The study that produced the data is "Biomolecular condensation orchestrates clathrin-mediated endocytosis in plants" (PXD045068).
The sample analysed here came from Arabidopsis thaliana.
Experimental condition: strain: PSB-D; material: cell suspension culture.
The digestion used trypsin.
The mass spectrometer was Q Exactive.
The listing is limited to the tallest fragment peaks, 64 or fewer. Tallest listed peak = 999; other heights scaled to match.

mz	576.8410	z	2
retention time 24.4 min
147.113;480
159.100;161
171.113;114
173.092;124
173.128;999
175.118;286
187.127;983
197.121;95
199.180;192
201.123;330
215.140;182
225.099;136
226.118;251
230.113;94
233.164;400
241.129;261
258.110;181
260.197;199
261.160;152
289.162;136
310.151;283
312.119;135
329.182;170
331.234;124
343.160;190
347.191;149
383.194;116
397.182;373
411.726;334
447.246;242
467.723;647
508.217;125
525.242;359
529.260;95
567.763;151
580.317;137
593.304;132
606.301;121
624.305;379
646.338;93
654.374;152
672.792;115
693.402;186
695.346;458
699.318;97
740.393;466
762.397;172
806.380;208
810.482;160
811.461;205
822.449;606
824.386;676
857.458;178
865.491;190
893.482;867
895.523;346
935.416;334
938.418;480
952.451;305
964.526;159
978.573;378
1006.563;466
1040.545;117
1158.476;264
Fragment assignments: 147.113: y(1)+ +K | 260.197: y(2)+ +I | 331.234: y(3)+ +A | 895.523: y(9)+ | 580.317: b(6)+ | 693.402: b(7)+ +L | 822.449: b(8)+ +E | 411.726: b(8)++ | 893.482: b(9)+ +A | 447.246: b(9)++ | 1006.563: b(10)+ +I | 241.129: b(2)-NH3+ | 865.491: a(9)+ | 978.573: a(10)+ | 226.118: internal-GPA
Shortlist: {"TRPGPALEAIK": 0.99}
PTMs: none
Monoisotopic mass: 1151.6663 Da
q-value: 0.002
Probably co-isolated: SLQEAVQSHGP (2+), giving 173.092: y(2)+ | 201.123: b(2)+ | 310.151: y(3)+ | 329.182: b(3)+ | 397.182: y(4)+ | 525.242: y(5)+ | 529.260: b(5)+ | 624.305: y(6)+ | 695.346: y(7)+ | 824.386: y(8)+ | 952.451: y(9)+